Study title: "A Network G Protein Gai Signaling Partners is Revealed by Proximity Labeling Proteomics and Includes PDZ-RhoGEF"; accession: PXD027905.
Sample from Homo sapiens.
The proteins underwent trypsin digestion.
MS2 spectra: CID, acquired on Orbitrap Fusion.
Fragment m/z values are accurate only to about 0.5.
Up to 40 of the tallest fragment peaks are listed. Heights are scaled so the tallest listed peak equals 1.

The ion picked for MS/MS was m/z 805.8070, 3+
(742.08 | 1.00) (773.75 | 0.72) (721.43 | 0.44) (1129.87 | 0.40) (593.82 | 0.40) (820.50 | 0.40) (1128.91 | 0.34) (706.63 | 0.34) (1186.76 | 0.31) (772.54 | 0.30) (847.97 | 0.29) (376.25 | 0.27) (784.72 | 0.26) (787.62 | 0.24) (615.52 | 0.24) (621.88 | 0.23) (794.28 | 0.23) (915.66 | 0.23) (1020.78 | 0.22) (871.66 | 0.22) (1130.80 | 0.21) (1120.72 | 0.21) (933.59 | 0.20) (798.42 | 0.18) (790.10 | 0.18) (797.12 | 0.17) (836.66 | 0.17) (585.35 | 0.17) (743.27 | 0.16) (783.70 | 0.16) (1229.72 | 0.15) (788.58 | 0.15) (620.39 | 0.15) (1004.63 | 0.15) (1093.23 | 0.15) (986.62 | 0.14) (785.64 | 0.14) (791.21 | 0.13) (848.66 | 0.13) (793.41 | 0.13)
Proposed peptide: [TMT6plex]-SK[TMT6plex]PLSSQPQAIVTEDK[TMT6plex]
Est. probability: 0.99
Elemental formula: C98[13C]12H186N23[15N]3O33
From protein: DNA mismatch repair protein Mlh1 (MLH1, P40692)
Protein positions: 401-416
Taxon: Homo sapiens
Fragment annotation:
m/z 742.08: b10++
m/z 721.43: y4
m/z 593.82: b7++
m/z 820.50: y5
m/z 706.63: b9++
m/z 1186.76: b7
m/z 847.97: b12++
m/z 376.25: y1
m/z 615.52: y9++
m/z 915.66: y6-H2O
m/z 1020.78: b15++
m/z 871.66: y14++
m/z 933.59: y6
m/z 798.42: b11++
m/z 1229.72: y9
m/z 620.39: y3
m/z 1004.63: y7
m/z 986.62: y7-H2O